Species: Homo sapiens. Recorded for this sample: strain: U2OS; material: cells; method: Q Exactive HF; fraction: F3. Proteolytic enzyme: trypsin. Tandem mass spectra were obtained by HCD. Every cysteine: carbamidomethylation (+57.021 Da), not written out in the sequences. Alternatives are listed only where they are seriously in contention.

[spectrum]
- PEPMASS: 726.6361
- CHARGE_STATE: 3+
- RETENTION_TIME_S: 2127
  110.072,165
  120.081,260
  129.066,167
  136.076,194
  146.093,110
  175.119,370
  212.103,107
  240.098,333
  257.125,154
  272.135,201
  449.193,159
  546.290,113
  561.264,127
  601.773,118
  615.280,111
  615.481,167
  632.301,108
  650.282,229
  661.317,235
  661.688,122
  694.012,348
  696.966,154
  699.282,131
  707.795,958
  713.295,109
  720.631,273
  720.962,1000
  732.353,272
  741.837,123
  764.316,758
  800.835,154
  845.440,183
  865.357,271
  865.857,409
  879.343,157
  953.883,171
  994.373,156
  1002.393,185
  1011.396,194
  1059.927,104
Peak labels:
- y1 +R, 175.12
- y3 +CN, 449.19
- y5 +WE, 764.32
- y6 +D, 879.34
- y7 +D, 994.37
- y14 2+, 953.88
- y15 2+ +D, 1011.40
- b2 +RD, 272.14
- b10 2+, 650.28
- b11 2+ +D, 707.80
- b12 2+ +W, 800.84
- b13 2+ +E, 865.36
- b15 2+ +CN, 1002.39
- b11-NH3 2+, 699.28
- precursor-H2O 3+, 720.63
- precursor-NH3 3+, 720.96
- imm. F, 120.08
- b13 2+ iso1, 865.86
Possible peptides: {"RDFQCSSFRDDWECNR": 0.99}
Mods: only the fixed ones
Chemical formula: C89H128N30O31S2
Calculated mass: 2176.8803 Da
Mass error: +2.8 ppm
Cleavages seen: 8 of 15
Protein match: Zinc finger protein 566 (ZNF566, Q969W8)
Residues: 111-126
Protein's organism: Homo sapiens
Order not shown by the fragments: F3-R9, C14-N15